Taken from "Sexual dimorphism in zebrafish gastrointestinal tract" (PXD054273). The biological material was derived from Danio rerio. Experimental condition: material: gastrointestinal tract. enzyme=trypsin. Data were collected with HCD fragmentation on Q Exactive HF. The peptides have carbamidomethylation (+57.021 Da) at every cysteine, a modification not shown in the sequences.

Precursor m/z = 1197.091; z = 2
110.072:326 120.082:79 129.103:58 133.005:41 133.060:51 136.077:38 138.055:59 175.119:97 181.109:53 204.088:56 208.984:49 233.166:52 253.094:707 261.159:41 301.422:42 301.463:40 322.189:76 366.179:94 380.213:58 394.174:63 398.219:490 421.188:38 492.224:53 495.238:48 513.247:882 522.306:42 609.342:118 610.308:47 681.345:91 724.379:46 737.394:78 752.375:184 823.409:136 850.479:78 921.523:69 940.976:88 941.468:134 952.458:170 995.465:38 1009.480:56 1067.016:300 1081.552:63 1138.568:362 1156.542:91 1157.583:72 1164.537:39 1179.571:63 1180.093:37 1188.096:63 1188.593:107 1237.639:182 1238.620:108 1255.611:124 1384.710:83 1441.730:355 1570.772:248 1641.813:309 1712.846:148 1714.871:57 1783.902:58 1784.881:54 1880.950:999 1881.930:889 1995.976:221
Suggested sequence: FLHDPAAAEGFVGCALQSTVFR
Match confidence: confident
Chemical formula: C108H161N29O31S; Monoisotopic mass: 2392.1634 Da; Share of listed intensity explained: 79%; Bonds covered: 19 of 21; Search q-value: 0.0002; Protein's organism: Danio rerio
Matched peaks:
imm(H): 110.072
imm(F): 120.082
y1: 175.119
a2: 233.166
internal-HD: 253.094
b2: 261.159
y2: 322.189
internal-LHD: 366.179
b3-H2O: 380.213
b3: 398.219
internal-HDPA: 421.188
b4-H2O: 495.238
b4: 513.247
y4: 522.306
y5: 609.342
b5: 610.308
b6: 681.345
a7: 724.379
y6: 737.394
b7: 752.375
b8: 823.409
y7: 850.479
y8: 921.523
y18++: 940.976
b9: 952.458
b10: 1009.480
y20++: 1067.016
y9: 1081.552
y10: 1138.568
b11: 1156.542
p-H2O++: 1188.096
p-NH3++: 1188.593
y11: 1237.639
b12: 1255.611
y12: 1384.710
y13: 1441.730
y14: 1570.772
y15: 1641.813
y16: 1712.846
y17: 1783.902
y18: 1880.950
y19: 1995.976